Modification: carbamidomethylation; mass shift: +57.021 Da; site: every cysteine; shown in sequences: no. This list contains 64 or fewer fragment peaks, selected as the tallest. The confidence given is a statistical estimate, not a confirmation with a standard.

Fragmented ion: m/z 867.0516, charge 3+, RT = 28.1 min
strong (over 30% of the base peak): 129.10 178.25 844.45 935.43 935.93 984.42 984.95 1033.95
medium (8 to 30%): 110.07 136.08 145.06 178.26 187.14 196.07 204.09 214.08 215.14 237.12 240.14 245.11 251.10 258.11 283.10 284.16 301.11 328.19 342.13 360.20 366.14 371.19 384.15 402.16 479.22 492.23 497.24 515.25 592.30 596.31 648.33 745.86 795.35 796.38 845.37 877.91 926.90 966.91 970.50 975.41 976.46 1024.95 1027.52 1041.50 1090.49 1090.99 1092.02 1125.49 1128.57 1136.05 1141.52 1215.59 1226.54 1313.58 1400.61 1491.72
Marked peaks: imm. Y at 136.08, b2 at 145.06, TL-CO internal at 187.14, b3-H2O at 214.08, TL internal at 215.14, b4-H2O at 301.11, LVD internal at 328.19, b5-H2O at 402.16, y4 at 492.23, b6-H2O at 515.25, y5 at 648.33, y15-H3PO4^2 at 745.86, y16-H3PO4^2 at 796.38, y7 at 844.45, y16^2 at 845.37, y17-H3PO4^2 at 877.91, y17^2 at 926.90, y18-H3PO4^2 at 935.43, y18-H3PO4^2 iso1 at 935.93, y9-H3PO4 at 970.50, y18-H2O^2 at 975.41, y18^2 at 984.42, y19-H2O^2 at 1024.95, y10-H3PO4 at 1027.52, y19^2 at 1033.95, y20-H3PO4^2 at 1041.50, y20^2 at 1090.49, y20^2 iso1 at 1090.99, y21-H3PO4^2 at 1092.02, y10 at 1125.49, y11-H3PO4 at 1128.57, y12-H3PO4 at 1215.59, y11 at 1226.54, y12 at 1313.58, y13 at 1400.61
Top candidate: GSSSTLVDYTSTSSTGGS[Phospho]PVRKSEE, 0.98
Mods: phosphorylation on S18 | Elemental formula: C102H168N29O48P | Bonds covered: 13 of 24 | From protein: E3 ubiquitin-protein ligase RBBP6 (RBBP6, Q7Z6E9) | Residues: 1260-1284

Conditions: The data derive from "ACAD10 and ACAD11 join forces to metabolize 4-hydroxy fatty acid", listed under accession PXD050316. The sample material stems from Homo sapiens. HA/SBP-tagged ACAD10 affinity-purified from HepG2 lysate with anti-HA or streptavidin beads; S-Trap digestion with trypsin/LysC; nano-LC reversed-phase C18 gradient; Orbitrap Fusion Lumos DDA with HCD, Orbitrap MS1/MS2; Proteome Discoverer Sequest search. The sample: material: cell lysate affinity pull-down; extract: anti-HA pull-down. For these measurements the instrument was Orbitrap Fusion Lumos and fragmentation was done by HCD.